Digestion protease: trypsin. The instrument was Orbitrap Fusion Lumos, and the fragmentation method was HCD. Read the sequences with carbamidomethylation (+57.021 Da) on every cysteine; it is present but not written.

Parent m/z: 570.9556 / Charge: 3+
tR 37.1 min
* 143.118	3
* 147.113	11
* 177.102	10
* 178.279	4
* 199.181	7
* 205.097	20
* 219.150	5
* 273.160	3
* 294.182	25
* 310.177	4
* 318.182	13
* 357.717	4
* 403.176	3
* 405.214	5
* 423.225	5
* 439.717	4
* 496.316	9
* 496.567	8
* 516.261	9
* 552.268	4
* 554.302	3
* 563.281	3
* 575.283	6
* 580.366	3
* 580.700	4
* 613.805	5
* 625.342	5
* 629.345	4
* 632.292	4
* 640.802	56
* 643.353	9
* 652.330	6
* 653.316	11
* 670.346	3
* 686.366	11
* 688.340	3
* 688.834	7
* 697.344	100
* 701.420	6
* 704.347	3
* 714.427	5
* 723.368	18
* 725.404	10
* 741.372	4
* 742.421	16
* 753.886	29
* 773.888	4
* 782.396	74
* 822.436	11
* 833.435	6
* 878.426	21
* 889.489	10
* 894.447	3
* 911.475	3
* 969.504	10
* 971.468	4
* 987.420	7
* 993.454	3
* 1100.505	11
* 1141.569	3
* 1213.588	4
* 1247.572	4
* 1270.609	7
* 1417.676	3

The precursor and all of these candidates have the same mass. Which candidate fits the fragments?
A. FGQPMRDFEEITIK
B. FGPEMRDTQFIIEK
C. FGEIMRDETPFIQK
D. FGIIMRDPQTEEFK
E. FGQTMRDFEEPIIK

The answer is FGIIMRDPQTEEFK, option D.

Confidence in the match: 99%
Matched peaks: 147.113 -> y1, 177.102 -> a2, 205.097 -> b2, 294.182 -> y2, 318.182 -> b3, 403.176 -> MRD internal, 405.214 -> y3-H2O, 423.225 -> y3, 439.717 -> y7++, 516.261 -> IMRD internal, 552.268 -> y4, 575.283 -> y9++, 632.292 -> y10-NH3++, 640.802 -> y10++, 653.316 -> y5, 688.340 -> y11-H2O++, 688.834 -> y11-NH3++, 697.344 -> y11++, 753.886 -> y12++, 773.888 -> y13-NH3++, 782.396 -> y13++, 833.435 -> b7, 878.426 -> y7, 993.454 -> y8, 1417.676 -> b12